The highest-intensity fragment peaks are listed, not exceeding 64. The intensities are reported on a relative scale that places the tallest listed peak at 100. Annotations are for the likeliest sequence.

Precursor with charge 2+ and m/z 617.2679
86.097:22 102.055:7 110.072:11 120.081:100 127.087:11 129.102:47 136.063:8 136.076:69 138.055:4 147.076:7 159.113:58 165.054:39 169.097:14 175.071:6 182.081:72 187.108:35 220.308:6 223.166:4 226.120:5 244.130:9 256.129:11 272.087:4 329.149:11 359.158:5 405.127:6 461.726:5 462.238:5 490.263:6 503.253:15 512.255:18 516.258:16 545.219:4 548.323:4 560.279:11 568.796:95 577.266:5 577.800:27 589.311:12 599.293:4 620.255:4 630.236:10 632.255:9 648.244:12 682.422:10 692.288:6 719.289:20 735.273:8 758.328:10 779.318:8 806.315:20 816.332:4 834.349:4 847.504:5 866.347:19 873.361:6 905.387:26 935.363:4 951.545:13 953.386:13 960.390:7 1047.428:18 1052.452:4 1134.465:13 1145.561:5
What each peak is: 182.081 is y1; 329.149 is y2; 758.328 is y6; 873.361 is y7; 960.390 is y8; 1047.428 is y9; 1134.465 is y10; 187.108 is b2; 834.349 is b8; 905.387 is b9; 1052.452 is b10; 169.097 is b2-H2O; 256.129 is b3-H2O; 816.332 is b8-H2O; 159.113 is a2; 147.076 is SS-CO internal; 175.071 is SS internal; 244.130 is DK internal; 359.158 is DDK internal; 405.127 is SSDD internal; 462.238 is KDAF internal; 120.081 is immonium F; 136.076 is immonium Y
Matches: {"VSSSDDKDAFY": "almost certain, 99%"}
Molecular formula: C53H76N12O22
Theoretical neutral mass: 1232.5197 Da
Precursor mass error: +1.2 ppm
Explained intensity: 47%
Bonds covered: 8 of 10
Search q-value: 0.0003
From protein: Ornithine decarboxylase (ODC1, P11926)
Taxon: Homo sapiens
Precursor neutral mass: 1232.521 Da

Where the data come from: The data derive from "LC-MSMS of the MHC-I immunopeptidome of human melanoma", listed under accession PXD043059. Sample species: Homo sapiens. Conditions of this sample: extract: MHC class I immunoprecipitated peptides. Peptides analyzed as is, no protease digest. The measurements were made on orbitrap.